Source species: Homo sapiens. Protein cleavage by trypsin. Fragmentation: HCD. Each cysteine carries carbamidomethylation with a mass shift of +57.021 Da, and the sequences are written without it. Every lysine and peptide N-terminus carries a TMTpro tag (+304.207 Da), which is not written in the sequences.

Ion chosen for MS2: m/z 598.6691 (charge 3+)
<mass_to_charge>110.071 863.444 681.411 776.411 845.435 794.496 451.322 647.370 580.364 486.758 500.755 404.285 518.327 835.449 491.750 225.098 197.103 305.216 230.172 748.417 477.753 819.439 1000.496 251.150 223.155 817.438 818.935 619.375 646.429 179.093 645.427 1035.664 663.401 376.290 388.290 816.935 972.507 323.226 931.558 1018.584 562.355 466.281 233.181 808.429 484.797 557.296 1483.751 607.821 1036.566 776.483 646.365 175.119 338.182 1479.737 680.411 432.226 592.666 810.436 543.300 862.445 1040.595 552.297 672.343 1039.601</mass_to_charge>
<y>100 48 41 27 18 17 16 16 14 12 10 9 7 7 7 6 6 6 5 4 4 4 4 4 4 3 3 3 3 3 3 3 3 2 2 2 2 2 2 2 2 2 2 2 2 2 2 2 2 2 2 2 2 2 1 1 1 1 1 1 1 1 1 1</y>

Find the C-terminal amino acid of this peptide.
It is lysine (K).

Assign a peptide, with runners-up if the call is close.
VNEESHLTEK - almost certain

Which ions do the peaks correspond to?
110.071: H immonium, 863.444: b5, 681.411: y3, 776.411: b4, 845.435: b5-H2O, 794.496: y4, 451.322: y1, 647.370: b3, 580.364: y2, 500.755: b6^2, 404.285: b1, 518.327: b2, 835.449: a5, 491.750: b6-H2O^2, 225.098: internal-SH, 197.103: internal-SH-CO, 305.216: cleaved tag, 748.417: a4, 1000.496: b6, 251.150: internal-HL, 223.155: internal-HL-CO, 619.375: a3, 663.401: y3-H2O, 376.290: a1, 972.507: a6, 931.558: y5, 1018.584: y6, 562.355: y2-H2O, 466.281: y5^2, 557.296: b7^2, 607.821: b8^2, 776.483: y4-H2O, 338.182: internal-SHL, 592.666: prec-H2O^3, 672.343: b9^2

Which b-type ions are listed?
b1, b2, b3, b4, b5, b6, b7, b8 and b9.